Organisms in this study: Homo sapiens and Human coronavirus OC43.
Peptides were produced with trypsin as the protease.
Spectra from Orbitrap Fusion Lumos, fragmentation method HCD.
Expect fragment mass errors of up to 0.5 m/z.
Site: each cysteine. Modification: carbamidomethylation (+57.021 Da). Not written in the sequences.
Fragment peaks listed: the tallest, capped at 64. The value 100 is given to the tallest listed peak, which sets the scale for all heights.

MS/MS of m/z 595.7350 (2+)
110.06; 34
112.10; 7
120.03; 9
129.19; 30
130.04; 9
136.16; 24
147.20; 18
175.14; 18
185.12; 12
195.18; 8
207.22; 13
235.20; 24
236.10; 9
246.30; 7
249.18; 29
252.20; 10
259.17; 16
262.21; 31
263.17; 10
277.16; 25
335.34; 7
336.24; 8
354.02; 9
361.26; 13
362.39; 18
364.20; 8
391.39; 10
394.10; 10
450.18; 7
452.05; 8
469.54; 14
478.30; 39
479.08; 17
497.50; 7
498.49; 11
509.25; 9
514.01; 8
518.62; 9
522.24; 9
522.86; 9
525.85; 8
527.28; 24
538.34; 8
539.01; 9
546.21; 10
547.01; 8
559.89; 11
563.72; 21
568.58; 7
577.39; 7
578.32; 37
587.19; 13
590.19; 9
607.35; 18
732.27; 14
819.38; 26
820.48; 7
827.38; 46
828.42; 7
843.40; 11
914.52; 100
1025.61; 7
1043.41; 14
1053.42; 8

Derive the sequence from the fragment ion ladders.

For precursor m/z 595.7350 and charge 2+: neutral mass 1189.455 Da.

y series, reading in from the C-terminus, initial value water plus a proton (19.018):
y1 175.14: +156.12 = R
y3 391.39: +216.25 = a gap (could be D + T, or E + S, in either order)
y4 478.30: +86.91 = S
y5 607.35: +129.05 = E
y7 827.38: +220.03 = a gap (could be G + Y, in either order)
y8 914.52: +87.14 = S
y9 1043.41: +128.89 = E
Intact peptide (MH+) less the final y ion: 147.05 = a gap consistent with F, or M(+15.99)

b series (read from the N-terminus; start 1.007, a proton):
b2 277.16: +276.15 = a gap (could be E + F, or E + M(+15.99), or L/I + Y, in either order)
b3 364.20: +87.04 = S

These steps get as far as (147.05 Da)ES(220.03 Da)ES(216.25 Da)R, leaving the gaps open.

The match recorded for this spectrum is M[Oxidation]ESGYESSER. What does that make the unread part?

147.05 Da is M[Oxidation], whose residues add up to 147.035.
220.03 Da is GY, whose residues add up to 220.085.
216.25 Da is SE, whose residues add up to 216.075.
Peptide mass: 1189.456 Da (calculated).

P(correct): 99%
Annotated peaks:
914.52  y(8)
827.38  y(7)
478.30  y(4)
249.18  a(2)
277.16  b(2)
136.16  Imm-Y
607.35  y(5)
175.14  y(1)
259.17  b(2)-H2O
1043.41  y(9)
391.39  y(3)
120.03  a(1)
522.24  y(9)^2
364.20  b(3)
336.24  a(3)
1025.61  y(9)-H2O
828.42  y(7) isotope